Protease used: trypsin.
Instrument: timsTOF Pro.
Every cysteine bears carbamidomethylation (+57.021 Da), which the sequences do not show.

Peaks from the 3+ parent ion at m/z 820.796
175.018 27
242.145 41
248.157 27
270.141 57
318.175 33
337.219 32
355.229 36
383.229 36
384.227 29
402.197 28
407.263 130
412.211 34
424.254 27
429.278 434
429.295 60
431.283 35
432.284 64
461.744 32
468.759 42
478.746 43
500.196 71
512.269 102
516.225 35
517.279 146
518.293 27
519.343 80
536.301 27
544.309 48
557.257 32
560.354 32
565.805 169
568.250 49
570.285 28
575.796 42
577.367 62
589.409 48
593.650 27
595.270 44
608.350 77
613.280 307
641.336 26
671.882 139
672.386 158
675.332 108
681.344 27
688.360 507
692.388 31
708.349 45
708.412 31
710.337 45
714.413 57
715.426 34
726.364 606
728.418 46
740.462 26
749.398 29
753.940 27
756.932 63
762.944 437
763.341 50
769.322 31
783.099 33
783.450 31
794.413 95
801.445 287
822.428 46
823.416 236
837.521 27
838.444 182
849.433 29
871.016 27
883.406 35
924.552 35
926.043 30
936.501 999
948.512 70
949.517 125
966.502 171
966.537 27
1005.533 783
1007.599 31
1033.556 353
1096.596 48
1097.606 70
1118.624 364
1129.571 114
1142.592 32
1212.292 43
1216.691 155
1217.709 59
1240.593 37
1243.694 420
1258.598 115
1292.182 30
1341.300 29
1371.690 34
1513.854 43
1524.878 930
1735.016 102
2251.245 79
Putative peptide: LPSGEEIPLPPIVLGFLGSDPGKK (strong, 85%); PLSGEEIPLPPIVLGFLGSDPGKK (very weak, 15%)
PTMs: none | Share of listed intensity explained: 64% | Bond coverage: 14 of 23 | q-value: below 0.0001 | Precursor neutral mass: 2459.366 Da
Annotation under the best match: 936.50 b9 | 1524.88 y15 | 1005.53 y10 | 726.36 b7 | 688.36 y7 | 762.94 y15++ | 429.28 y4 | 1243.69 b12 | 1118.62 y11 | 1033.56 b10 | 613.28 b6 | 801.45 y8 | 823.42 b8 | 407.26 internal PPIV | 1735.02 y17 | 500.20 internal PSGEE | 948.51 y9 | 577.37 internal PPIVLG | 714.41 y14++ | 544.31 y5 | 708.35 b7-H2O | 595.27 b6-H2O | 924.55 y18++ | 783.10 y23+++ | 753.94 y15-H2O++